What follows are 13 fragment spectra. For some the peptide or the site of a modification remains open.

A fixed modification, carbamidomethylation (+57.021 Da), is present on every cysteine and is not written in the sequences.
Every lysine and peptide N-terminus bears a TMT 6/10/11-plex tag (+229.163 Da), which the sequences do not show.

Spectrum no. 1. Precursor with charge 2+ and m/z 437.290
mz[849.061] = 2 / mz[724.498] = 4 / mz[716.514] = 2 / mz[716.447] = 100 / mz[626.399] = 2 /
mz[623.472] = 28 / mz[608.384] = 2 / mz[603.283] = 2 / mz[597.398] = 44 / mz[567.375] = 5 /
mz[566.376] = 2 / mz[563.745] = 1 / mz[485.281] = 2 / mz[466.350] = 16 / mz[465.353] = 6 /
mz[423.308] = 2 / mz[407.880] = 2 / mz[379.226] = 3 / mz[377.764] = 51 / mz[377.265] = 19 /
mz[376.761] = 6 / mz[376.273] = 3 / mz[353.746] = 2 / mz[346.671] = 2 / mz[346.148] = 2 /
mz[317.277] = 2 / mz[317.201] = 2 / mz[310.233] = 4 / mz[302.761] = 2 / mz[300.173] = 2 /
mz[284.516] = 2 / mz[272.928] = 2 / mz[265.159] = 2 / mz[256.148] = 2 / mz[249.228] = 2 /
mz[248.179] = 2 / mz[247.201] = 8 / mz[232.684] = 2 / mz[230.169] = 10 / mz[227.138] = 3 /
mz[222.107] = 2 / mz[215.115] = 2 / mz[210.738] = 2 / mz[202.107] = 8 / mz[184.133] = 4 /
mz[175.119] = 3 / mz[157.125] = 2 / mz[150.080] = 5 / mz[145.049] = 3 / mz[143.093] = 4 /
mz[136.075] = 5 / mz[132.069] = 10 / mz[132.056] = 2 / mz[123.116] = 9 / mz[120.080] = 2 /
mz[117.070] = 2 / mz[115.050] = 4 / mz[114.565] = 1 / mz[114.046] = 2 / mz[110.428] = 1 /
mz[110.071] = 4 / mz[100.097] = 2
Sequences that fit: no confident match

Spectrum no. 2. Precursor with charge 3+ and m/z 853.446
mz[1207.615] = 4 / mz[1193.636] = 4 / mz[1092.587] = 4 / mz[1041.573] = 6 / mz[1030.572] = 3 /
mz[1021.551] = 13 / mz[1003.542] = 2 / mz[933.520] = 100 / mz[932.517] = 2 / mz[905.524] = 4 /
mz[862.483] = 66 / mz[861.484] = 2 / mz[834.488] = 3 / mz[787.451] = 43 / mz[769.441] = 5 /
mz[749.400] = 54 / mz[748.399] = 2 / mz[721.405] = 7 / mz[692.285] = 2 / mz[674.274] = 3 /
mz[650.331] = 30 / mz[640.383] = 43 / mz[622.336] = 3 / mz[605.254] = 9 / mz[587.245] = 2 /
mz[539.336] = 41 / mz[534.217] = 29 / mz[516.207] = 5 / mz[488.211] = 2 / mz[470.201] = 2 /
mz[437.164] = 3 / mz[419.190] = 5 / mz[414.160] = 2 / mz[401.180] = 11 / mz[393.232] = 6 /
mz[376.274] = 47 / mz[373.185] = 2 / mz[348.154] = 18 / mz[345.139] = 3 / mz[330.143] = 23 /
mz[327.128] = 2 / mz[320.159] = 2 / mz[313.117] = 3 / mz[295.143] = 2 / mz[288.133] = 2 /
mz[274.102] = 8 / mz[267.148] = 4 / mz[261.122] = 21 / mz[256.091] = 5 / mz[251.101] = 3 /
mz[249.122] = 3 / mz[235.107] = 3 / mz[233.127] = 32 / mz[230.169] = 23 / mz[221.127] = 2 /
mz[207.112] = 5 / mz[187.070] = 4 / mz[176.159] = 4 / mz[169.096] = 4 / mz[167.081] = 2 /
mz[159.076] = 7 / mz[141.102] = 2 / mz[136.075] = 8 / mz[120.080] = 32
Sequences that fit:
1. YQEVLAPYSADASFFTYK	0.99
Modifications: only the fixed ones; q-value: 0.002
Marked peaks: 120.080 = imm F, 136.075 = imm Y, 141.102 = internal AP-CO, 159.076 = internal SA, 169.096 = internal AP, 187.070 = internal AD, 207.112 = internal SF-CO, 221.127 = internal FT-CO, 230.169 = intact tag, 233.127 = internal PY-CO, 235.107 = internal SF, 249.122 = internal FT, 251.101 = internal YS, 256.091 = internal SAD-H2O, 261.122 = internal PY, 267.148 = internal FF-CO, 274.102 = internal SAD, 295.143 = internal FF, 330.143 = internal PYS-H2O, 345.139 = internal SADA, 348.154 = internal PYS, 376.274 = y1+, 393.232 = b1+, 419.190 = internal APYS, 437.164 = internal YSAD, 534.217 = internal PYSAD, 539.336 = y2+, 605.254 = internal PYSADA, 622.336 = a3+, 640.383 = y3+, 650.331 = b3+, 721.405 = a4+, 749.400 = b4+, 769.441 = y4-H2O+, 787.451 = y4+, 834.488 = a5+, 862.483 = b5+, 905.524 = a6+, 933.520 = b6+, 1003.542 = y6-H2O+, 1021.551 = y6+, 1030.572 = b7+, 1092.587 = y7+, 1193.636 = b8+, 1207.615 = y8+

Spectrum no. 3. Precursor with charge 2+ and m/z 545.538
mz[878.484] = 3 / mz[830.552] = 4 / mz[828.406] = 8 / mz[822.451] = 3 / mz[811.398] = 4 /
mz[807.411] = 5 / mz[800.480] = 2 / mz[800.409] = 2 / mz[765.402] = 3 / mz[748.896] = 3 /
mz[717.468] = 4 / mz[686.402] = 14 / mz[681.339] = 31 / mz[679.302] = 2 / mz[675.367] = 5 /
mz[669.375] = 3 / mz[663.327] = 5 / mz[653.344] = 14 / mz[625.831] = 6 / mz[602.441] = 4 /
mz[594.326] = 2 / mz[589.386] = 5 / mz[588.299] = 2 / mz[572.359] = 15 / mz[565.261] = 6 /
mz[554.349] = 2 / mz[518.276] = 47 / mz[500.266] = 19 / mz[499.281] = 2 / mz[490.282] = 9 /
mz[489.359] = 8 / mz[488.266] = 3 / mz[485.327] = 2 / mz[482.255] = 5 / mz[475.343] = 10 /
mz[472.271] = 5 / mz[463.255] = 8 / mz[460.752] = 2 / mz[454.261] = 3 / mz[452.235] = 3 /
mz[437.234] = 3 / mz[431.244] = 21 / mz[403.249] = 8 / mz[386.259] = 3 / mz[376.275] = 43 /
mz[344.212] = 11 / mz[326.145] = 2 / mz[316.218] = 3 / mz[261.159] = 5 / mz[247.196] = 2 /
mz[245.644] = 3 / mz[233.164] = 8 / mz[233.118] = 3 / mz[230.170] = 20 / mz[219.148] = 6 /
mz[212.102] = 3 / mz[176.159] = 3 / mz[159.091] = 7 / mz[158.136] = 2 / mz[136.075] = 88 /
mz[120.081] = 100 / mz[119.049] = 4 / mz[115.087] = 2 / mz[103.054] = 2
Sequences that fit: unidentified

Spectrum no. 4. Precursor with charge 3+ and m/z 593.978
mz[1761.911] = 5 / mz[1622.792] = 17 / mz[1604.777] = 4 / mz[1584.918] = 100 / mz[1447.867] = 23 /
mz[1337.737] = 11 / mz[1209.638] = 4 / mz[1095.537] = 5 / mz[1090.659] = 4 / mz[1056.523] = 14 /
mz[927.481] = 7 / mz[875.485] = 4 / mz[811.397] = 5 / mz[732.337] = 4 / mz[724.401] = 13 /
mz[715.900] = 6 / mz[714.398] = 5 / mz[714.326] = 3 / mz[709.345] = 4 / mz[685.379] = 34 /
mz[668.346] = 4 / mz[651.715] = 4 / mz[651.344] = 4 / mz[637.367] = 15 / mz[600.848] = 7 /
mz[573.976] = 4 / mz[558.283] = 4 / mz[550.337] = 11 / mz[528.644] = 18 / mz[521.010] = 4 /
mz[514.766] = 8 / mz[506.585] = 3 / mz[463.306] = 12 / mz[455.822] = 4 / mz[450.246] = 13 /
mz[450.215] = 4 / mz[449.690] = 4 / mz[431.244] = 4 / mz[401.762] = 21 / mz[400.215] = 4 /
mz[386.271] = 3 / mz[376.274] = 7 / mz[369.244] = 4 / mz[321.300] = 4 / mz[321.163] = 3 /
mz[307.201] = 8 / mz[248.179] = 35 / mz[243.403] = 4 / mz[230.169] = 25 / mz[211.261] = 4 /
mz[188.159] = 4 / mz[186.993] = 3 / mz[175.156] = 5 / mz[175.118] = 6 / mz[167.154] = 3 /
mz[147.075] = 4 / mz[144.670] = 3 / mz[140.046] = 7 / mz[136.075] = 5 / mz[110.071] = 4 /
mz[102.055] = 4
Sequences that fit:
1. RPSDNQESSSSK	0.99
Modifications: only the fixed ones; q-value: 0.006
Marked peaks: 102.055 = imm E, 230.169 = intact tag, 376.274 = y1+, 386.271 = b1+, 400.215 = b5++, 463.306 = y2+, 550.337 = y3+, 637.367 = y4+, 685.379 = b4+, 724.401 = y5+, 927.481 = b6+, 1056.523 = b7+, 1095.537 = y8+

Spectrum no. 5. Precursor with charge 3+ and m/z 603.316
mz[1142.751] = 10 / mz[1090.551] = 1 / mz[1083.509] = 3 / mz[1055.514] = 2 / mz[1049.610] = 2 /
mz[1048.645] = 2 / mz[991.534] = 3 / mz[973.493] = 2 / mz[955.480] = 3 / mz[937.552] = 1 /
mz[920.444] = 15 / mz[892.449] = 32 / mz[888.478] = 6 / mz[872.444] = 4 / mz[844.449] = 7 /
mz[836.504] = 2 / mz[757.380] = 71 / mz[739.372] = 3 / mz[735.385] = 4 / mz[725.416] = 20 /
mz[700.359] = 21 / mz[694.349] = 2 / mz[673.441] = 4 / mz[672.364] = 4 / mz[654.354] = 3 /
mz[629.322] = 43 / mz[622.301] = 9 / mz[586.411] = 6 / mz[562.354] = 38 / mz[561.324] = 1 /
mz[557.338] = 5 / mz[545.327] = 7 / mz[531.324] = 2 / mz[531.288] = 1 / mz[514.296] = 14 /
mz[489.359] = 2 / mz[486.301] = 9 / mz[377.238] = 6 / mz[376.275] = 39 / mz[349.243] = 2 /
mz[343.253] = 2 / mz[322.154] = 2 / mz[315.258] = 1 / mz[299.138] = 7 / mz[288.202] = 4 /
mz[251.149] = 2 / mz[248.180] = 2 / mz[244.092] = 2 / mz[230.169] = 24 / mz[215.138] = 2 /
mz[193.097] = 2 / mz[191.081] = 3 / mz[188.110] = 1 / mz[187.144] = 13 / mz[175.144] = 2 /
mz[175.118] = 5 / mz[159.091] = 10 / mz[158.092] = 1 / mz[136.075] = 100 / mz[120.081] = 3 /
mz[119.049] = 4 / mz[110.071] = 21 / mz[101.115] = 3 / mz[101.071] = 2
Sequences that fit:
1. FHDAGYYYWK	0.90
Modifications: only the fixed ones; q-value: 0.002
Marked peaks: 110.071 = imm H, 120.081 = imm F, 136.075 = imm Y, 159.091 = imm W, 230.169 = intact tag, 244.092 = internal DAG, 349.243 = a1+, 376.275 = y1+, 377.238 = b1+, 486.301 = a2+, 514.296 = b2+, 545.327 = y2-NH3+, 562.354 = y2+, 629.322 = b3+, 672.364 = a4+, 700.359 = b4+, 725.416 = y3+, 739.372 = b5-H2O+, 757.380 = b5+, 888.478 = y4+, 892.449 = a6+, 920.444 = b6+, 1055.514 = a7+, 1083.509 = b7+

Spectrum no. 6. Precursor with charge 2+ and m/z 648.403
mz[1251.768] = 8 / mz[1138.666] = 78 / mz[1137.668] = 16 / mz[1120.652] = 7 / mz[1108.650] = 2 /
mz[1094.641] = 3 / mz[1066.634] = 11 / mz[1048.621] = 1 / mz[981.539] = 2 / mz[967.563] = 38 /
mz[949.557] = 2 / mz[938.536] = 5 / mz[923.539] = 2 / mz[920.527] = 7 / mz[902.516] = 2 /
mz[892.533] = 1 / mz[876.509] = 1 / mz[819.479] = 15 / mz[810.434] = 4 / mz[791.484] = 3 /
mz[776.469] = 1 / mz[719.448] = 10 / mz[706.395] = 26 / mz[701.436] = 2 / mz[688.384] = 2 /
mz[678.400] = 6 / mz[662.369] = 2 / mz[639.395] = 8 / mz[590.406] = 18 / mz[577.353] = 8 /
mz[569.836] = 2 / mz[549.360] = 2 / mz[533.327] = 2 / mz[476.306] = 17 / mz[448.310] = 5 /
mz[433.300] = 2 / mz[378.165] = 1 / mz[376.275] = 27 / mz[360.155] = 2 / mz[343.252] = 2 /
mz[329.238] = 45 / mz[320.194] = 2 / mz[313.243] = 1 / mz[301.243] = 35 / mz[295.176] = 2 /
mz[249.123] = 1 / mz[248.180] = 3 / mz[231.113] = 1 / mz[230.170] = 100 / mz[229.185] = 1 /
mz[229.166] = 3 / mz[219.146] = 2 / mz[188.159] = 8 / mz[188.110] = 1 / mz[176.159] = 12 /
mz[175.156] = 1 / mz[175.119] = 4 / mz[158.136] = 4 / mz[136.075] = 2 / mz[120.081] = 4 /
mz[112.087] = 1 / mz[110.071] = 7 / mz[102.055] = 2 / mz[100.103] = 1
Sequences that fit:
1. VFTELTK	0.90
Modifications: only the fixed ones; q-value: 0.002
Marked peaks: 102.055 = imm E, 120.081 = imm F, 230.170 = intact tag, 231.113 = internal FT-H2O, 249.123 = internal FT, 301.243 = a1+, 329.238 = b1+, 360.155 = internal FTE-H2O, 376.275 = y1+, 378.165 = internal FTE, 448.310 = a2+, 476.306 = b2+, 549.360 = a3+, 577.353 = b3+, 590.406 = y3+, 639.395 = parent-H2O++, 678.400 = a4+, 688.384 = b4-H2O+, 701.436 = y4-H2O+, 706.395 = b4+, 719.448 = y4+, 791.484 = a5+, 819.479 = b5+, 892.533 = a6+, 902.516 = b6-H2O+, 920.527 = b6+, 949.557 = y6-H2O+, 967.563 = y6+

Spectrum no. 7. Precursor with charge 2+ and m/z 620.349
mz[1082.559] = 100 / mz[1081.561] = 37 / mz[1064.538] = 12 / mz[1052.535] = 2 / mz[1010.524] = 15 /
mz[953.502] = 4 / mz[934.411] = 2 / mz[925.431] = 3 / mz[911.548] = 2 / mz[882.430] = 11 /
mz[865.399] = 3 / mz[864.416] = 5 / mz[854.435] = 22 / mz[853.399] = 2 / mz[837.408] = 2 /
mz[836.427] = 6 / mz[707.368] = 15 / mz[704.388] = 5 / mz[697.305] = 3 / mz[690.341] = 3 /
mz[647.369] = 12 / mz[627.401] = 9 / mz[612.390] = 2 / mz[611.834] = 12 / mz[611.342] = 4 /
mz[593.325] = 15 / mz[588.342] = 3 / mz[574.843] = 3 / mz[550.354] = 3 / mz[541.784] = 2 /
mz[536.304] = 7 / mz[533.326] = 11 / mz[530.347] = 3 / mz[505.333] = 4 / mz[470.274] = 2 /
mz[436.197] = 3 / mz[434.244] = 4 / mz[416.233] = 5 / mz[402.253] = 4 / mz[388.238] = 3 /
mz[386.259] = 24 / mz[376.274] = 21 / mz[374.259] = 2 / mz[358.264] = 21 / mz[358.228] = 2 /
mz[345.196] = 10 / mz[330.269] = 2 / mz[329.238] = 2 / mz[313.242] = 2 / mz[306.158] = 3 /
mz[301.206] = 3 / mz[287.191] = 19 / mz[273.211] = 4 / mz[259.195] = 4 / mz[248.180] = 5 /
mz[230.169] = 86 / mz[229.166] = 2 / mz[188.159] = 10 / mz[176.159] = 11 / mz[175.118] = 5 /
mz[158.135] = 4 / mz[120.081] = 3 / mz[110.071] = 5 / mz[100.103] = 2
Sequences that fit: unassigned

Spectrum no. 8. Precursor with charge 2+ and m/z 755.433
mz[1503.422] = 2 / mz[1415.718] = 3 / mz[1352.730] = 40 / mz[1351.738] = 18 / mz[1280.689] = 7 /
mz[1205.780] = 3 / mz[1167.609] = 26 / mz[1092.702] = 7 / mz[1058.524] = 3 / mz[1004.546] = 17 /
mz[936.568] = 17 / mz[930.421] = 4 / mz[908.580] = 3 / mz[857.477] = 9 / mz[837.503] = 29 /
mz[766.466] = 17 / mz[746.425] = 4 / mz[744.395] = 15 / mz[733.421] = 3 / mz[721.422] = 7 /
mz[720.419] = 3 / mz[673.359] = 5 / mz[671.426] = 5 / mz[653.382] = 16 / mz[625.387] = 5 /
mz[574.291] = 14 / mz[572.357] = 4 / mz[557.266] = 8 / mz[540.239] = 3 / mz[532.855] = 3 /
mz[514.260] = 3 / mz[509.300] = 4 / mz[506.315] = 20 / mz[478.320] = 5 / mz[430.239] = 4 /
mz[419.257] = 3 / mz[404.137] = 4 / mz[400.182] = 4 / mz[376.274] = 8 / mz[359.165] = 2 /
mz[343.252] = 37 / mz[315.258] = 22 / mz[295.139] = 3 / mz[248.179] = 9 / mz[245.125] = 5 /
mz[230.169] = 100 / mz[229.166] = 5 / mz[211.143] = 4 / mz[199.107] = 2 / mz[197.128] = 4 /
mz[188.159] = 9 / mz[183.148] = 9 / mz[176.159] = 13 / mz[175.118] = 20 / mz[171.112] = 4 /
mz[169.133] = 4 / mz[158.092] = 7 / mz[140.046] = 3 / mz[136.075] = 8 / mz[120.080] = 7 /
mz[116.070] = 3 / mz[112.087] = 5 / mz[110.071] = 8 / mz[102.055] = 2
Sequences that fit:
1. LYFLAVPTNSR	0.99
Modifications: only the fixed ones; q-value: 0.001
Marked peaks: 112.087 = imm R-NH3, 120.080 = imm F, 136.075 = imm Y, 158.092 = y1-NH3+, 169.133 = internal VP-CO, 171.112 = internal AV, 175.118 = y1+, 197.128 = internal VP, 199.107 = internal PT, 230.169 = intact tag, 245.125 = y2-NH3+, 315.258 = a1+, 343.252 = b1+, 359.165 = y3-NH3+, 400.182 = internal PTNS, 478.320 = a2+, 506.315 = b2+, 557.266 = y5-NH3+, 574.291 = y5+, 625.387 = a3+, 653.382 = b3+, 673.359 = y6+, 744.395 = y7+, 746.425 = parent-H2O++, 766.466 = b4+, 837.503 = b5+, 857.477 = y8+, 908.580 = a6+, 936.568 = b6+, 1004.546 = y9+, 1167.609 = y10+

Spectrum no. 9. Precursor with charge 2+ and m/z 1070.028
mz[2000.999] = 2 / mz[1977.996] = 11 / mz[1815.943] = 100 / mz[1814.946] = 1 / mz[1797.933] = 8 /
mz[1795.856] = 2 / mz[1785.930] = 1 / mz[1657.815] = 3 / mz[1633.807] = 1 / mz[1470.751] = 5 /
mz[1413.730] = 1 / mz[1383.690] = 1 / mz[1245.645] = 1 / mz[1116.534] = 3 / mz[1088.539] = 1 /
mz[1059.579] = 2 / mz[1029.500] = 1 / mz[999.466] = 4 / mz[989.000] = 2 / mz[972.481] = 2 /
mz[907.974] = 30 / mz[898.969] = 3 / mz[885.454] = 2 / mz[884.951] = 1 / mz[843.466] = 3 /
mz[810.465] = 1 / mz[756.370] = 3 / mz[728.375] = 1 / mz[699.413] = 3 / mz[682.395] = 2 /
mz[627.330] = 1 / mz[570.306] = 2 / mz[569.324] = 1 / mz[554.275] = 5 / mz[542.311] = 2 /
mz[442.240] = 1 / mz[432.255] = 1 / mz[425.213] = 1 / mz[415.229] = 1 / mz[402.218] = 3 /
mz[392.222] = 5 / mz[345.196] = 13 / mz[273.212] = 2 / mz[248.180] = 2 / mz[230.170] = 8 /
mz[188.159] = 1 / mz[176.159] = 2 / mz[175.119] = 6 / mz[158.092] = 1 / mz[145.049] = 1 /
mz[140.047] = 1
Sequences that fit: none found

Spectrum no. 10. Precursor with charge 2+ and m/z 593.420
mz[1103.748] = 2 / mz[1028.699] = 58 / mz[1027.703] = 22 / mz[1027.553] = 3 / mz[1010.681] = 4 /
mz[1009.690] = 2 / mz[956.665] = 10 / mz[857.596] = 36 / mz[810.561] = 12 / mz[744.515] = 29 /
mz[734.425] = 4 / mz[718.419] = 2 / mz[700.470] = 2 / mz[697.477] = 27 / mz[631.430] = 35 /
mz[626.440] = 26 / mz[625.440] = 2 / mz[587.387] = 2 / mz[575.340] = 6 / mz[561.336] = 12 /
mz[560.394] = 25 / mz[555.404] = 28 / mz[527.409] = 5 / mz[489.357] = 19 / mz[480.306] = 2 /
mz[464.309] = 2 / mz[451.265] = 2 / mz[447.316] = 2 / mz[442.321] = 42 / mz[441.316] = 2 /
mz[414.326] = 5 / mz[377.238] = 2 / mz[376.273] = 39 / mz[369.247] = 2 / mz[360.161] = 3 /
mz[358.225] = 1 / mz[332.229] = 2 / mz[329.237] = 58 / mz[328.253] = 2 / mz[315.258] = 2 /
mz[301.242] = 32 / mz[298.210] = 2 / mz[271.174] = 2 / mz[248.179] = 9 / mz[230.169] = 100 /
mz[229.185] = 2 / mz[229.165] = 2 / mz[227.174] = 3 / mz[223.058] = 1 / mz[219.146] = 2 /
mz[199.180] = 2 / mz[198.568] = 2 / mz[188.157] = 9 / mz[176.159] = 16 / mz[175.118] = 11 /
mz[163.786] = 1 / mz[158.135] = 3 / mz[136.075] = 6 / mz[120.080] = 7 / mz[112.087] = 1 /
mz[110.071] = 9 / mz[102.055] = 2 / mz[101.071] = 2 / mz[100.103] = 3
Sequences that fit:
1. VLLALAK	0.85
Modifications: only the fixed ones
Marked peaks: 199.180 = internal LL-CO, 227.174 = internal LL, 230.169 = intact tag, 298.210 = internal LLA, 301.242 = a1+, 329.237 = b1+, 369.247 = internal LALA, 376.273 = y1+, 414.326 = a2+, 442.321 = b2+, 527.409 = a3+, 555.404 = b3+, 560.394 = y3+, 626.440 = b4+, 631.430 = y4+, 744.515 = y5+, 810.561 = b6+, 857.596 = y6+

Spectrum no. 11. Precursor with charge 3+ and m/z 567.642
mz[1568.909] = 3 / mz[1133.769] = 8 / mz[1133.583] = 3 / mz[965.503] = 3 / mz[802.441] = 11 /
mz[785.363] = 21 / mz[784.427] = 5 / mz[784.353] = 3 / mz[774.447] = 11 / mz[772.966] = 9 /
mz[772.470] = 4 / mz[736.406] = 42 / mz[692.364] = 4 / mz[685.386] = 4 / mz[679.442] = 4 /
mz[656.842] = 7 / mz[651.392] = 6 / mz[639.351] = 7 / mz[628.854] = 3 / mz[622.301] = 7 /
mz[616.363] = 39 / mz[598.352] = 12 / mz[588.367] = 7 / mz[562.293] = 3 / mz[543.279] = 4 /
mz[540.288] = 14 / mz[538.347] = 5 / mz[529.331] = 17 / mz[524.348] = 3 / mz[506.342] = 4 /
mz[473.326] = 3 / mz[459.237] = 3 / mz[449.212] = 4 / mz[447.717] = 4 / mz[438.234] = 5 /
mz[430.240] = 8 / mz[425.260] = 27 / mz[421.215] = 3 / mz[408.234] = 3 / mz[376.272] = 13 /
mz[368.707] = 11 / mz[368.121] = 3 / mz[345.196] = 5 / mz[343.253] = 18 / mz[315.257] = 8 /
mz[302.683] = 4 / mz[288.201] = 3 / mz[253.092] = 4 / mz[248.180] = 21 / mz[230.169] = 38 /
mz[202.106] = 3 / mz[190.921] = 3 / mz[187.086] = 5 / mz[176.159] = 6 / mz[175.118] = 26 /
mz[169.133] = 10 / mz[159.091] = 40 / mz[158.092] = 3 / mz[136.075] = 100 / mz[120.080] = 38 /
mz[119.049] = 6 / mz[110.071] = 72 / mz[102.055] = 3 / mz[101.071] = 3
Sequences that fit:
1. IWSWYPVDHIR	0.99
Modifications: only the fixed ones; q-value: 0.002
Marked peaks: 110.071 = imm H, 136.075 = imm Y, 158.092 = y1-NH3+, 159.091 = imm W, 175.118 = y1+, 230.169 = intact tag, 253.092 = internal DH, 288.201 = y2+, 315.257 = a1+, 343.253 = b1+, 368.707 = y6++, 408.234 = y3-NH3+, 425.260 = y3+, 449.212 = internal PVDH, 529.331 = b2+, 540.288 = y4+, 543.279 = y8++, 562.293 = internal PVDHI, 588.367 = a3+, 598.352 = b3-H2O+, 616.363 = b3+, 639.351 = y5+, 736.406 = y6+, 774.447 = a4+, 784.427 = b4-H2O+, 802.441 = b4+, 965.503 = b5+

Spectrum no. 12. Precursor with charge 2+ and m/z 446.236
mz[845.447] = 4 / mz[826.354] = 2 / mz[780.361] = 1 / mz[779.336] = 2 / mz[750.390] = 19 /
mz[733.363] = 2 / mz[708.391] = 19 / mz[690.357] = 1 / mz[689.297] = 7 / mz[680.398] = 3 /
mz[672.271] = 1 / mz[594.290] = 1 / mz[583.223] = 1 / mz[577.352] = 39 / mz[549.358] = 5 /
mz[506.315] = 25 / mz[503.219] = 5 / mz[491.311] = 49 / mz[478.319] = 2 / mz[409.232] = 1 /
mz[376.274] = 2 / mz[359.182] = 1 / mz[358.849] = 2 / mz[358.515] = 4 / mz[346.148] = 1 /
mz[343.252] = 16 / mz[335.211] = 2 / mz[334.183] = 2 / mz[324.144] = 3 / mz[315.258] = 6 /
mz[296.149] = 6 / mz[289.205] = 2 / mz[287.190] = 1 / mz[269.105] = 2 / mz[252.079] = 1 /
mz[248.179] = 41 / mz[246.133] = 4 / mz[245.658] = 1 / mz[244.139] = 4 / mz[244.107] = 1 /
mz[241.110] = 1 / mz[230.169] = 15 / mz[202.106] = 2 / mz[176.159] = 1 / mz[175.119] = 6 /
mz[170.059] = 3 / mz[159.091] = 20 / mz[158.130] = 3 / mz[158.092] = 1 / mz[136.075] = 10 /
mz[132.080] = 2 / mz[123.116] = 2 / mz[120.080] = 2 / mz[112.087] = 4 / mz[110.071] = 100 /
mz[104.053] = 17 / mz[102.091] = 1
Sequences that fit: unidentified

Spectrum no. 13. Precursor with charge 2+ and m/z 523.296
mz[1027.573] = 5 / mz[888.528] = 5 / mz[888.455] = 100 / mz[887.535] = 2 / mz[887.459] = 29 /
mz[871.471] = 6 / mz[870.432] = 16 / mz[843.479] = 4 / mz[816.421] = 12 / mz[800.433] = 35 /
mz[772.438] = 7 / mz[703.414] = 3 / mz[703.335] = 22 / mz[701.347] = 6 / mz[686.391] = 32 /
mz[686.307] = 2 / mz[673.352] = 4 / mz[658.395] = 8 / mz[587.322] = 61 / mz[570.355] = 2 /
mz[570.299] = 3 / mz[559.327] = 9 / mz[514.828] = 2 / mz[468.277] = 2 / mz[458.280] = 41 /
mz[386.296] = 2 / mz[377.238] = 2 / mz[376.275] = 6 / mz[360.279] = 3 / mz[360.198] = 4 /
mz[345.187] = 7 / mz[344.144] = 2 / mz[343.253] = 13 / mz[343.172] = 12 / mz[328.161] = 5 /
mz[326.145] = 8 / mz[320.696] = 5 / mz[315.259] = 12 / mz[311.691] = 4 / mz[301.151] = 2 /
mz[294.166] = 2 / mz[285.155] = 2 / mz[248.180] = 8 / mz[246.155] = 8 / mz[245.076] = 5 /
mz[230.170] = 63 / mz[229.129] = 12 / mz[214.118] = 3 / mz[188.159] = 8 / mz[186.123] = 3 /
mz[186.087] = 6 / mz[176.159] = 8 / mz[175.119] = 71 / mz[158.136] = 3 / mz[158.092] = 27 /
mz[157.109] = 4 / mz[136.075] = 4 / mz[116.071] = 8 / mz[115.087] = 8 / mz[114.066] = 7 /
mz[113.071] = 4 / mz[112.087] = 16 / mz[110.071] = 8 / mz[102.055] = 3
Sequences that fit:
1. IDEVNAR	0.90
Modifications: only the fixed ones; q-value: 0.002
Marked peaks: 102.055 = imm E, 112.087 = imm R-NH3, 157.109 = y1-H2O+, 158.092 = y1-NH3+, 175.119 = y1+, 186.087 = internal NA, 186.123 = internal VN-CO, 214.118 = internal VN, 229.129 = y2-NH3+, 230.170 = intact tag, 245.076 = internal DE, 246.155 = y2+, 285.155 = internal VNA, 315.259 = a1+, 343.172 = y3-NH3+, 343.253 = b1+, 344.144 = internal DEV, 360.198 = y3+, 458.280 = b2+, 559.327 = a3+, 570.299 = y5-H2O+, 587.322 = b3+, 658.395 = a4+, 686.307 = y6-NH3+, 686.391 = b4+, 703.335 = y6+, 772.438 = a5+, 800.433 = b5+, 843.479 = a6+, 871.471 = b6+

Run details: Organism: Nematostella vectensis. Proteolytic enzyme: trypsin. Data were collected on Q Exactive.